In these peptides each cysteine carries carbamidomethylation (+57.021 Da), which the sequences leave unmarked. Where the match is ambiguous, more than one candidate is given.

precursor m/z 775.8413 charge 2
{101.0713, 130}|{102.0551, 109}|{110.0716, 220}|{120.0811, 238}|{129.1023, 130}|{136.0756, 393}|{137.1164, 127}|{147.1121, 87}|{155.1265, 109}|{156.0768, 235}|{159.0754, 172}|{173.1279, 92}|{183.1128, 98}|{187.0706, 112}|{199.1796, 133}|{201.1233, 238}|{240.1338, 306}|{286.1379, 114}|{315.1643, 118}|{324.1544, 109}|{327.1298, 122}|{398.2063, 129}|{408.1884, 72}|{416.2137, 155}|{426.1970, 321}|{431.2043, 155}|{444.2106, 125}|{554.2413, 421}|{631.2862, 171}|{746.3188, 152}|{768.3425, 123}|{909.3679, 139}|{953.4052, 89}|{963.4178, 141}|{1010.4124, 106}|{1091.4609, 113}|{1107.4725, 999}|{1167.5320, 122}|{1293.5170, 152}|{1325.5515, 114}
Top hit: GTVGEPTYDAEFQH, 99%
Formula: C68H95N17O25 | Calculated monoisotopic mass: 1549.6685 Da | Error: -0.3 ppm | Intensity explained: 76% | Cleavages seen: 10 of 13 | Species: Homo sapiens
Fragment annotation: immonium Q at 101.0713; immonium E at 102.0551; immonium H at 110.0716; immonium F at 120.0811; immonium Y at 136.0756; y1 at 156.0768; b2 at 159.0754; int(TV-CO) at 173.1279; int(TV-H2O) at 183.1128; int(GE) at 187.0706; int(TV) at 201.1233; b3-H2O at 240.1338; int(VGE) at 286.1379; b4 at 315.1643; a5 at 416.2137; b5-H2O at 426.1970; y3 at 431.2043; b5 at 444.2106; y9 2+ at 554.2413; y5 at 631.2862; y6 at 746.3188; y7 at 909.3679; y8 at 1010.4124; y9 at 1107.4725; y11 at 1293.5170

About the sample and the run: organism=Homo sapiens. The fragmentation method was HCD.